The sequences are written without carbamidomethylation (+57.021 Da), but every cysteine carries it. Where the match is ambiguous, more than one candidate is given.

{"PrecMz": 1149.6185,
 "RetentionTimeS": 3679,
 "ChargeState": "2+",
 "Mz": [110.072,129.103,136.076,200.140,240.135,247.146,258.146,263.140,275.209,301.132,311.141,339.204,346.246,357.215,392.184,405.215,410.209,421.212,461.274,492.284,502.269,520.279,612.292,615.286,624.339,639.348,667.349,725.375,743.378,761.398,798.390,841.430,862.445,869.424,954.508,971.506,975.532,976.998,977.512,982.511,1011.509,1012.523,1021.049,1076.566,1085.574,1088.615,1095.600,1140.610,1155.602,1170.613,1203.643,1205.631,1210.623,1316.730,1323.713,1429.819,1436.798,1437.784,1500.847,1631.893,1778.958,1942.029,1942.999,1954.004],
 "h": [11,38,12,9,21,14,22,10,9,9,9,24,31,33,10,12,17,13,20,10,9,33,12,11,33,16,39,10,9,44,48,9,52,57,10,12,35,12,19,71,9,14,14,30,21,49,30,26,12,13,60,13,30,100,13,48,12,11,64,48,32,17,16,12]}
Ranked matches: {"KEVYFMAIIDILTHYDAKK": "99%"}
PTMs: none
Formula: C108H168N24O29S
Monoisotopic mass: 2297.2130 Da
Precursor error: +4.1 ppm
Bond coverage: 18 of 18
Fragment assignments: 110.072 imm. H, 129.103 y1-H2O, 136.076 imm. Y, 200.140 int(AK), 240.135 b2-H2O, 258.146 b2, 263.140 int(VY), 275.209 y2, 301.132 int(HY), 311.141 int(YF), 339.204 b3-H2O, 346.246 y3, 357.215 b3, 392.184 int(EVY), 410.209 int(VYF), 461.274 y4, 492.284 a4, 502.269 b4-H2O, 520.279 b4, 624.339 y5, 639.348 a5, 667.349 b5, 761.398 y6, 798.390 b6, 841.430 a7, 862.445 y7, 869.424 b7, 975.532 y8, 976.998 b16²⁺, 982.511 b8, 1012.523 b17²⁺, 1021.049 y17²⁺, 1076.566 b18²⁺, 1085.574 y18²⁺, 1088.615 y9, 1095.600 b9, 1140.610 precursor-H2O²⁺, 1203.643 y10, 1210.623 b10, 1316.730 y11, 1323.713 b11, 1429.819 y12, 1436.798 b12, 1500.847 y13, 1631.893 y14, 1778.958 y15, 1942.029 y16

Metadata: The analysed material came from Homo sapiens. Proteins were digested with trypsin. Method used for fragmentation: HCD.